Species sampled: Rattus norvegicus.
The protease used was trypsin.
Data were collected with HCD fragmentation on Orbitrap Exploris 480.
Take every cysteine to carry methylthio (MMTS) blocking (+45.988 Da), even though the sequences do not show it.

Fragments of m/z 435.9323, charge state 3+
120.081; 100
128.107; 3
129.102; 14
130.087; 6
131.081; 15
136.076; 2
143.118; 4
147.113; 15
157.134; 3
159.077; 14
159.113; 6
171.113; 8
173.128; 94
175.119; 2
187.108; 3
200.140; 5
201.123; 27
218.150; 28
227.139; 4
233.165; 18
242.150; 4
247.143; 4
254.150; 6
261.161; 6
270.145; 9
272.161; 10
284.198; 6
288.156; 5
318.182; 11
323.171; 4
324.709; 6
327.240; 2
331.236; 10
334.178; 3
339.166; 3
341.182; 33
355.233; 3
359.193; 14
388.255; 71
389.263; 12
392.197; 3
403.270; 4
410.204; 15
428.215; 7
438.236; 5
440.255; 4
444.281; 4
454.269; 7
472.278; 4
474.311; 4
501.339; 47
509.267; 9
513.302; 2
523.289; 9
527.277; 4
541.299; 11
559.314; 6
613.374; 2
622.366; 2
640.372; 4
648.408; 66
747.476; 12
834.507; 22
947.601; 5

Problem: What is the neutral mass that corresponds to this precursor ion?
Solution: Taking the proton mass 1.00728 off the m/z and then multiplying by 3 gives 1304.775 Da.

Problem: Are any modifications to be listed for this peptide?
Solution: No modifications to list.

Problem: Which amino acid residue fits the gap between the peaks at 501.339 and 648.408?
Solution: The distance between the peaks is 147.069, which fits the residue mass of phenylalanine (F), 147.068.

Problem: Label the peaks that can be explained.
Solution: y1 147.113 | y2 218.150 | y3 331.236 | y4 388.255 | y5 501.339 | y6 648.408 | y6²⁺ 324.709 | y7 747.476 | y8 834.507 | y9 947.601 | b2 201.123 | b3 288.156 | b4 359.193 | b5 472.278 | b6 559.314 | y1-H2O 129.102 | y1-NH3 130.087 | y2-H2O 200.140 | b3-H2O 270.145 | b4-H2O 341.182 | b5-H2O 454.269 | b6-H2O 541.299 | b7-H2O 640.372 | a2 173.128 | a5 444.281 | int(SA-CO) 131.081 | int(LG-CO) 143.118 | int(SA) 159.077 | int(SV-CO) 159.113 | int(LG) 171.113 | int(SV) 187.108 | int(FL-CO) 233.165 | int(GLA) 242.150 | int(VF) 247.143 | int(ISA-H2O) 254.150 | int(FL) 261.161 | int(ISA) 272.161 | int(LGL) 284.198 | int(FLG) 318.182 | int(SVF) 334.178 | int(LGLA) 355.233 | F immonium 120.081

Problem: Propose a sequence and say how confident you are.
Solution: SISALSVFLGLAK
Confidence: very high, 99%